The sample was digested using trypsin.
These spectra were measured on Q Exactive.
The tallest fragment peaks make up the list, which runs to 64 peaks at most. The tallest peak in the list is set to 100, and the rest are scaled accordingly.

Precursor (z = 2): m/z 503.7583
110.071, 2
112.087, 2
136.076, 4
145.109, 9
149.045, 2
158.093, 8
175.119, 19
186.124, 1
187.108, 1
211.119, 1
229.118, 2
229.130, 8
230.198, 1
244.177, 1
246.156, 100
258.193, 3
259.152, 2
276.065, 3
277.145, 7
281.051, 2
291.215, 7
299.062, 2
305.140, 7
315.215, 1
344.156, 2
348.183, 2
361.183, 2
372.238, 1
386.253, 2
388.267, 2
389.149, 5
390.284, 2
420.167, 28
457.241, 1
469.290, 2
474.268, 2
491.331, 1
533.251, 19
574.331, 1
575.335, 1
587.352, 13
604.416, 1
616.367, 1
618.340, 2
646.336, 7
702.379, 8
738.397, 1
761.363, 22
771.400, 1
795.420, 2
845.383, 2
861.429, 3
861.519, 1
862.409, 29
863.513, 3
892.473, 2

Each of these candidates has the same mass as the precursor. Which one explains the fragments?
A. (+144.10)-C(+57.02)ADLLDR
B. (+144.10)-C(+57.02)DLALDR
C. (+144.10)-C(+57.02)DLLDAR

The answer is C.

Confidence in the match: 0.99
Peaks accounted for:
* 175.119 = y1
* 246.156 = y2
* 361.183 = y3
* 474.268 = y4
* 587.352 = y5
* 702.379 = y6
* 305.140 = b1
* 420.167 = b2
* 533.251 = b3
* 646.336 = b4
* 761.363 = b5
* 158.093 = y1-NH3
* 229.130 = y2-NH3
* 344.156 = y3-NH3
* 457.241 = y4-NH3
* 277.145 = a1
* 618.340 = a4
* 229.118 = int(DL)
* 112.087 = imm(R-NH3)
* 145.109 = whole tag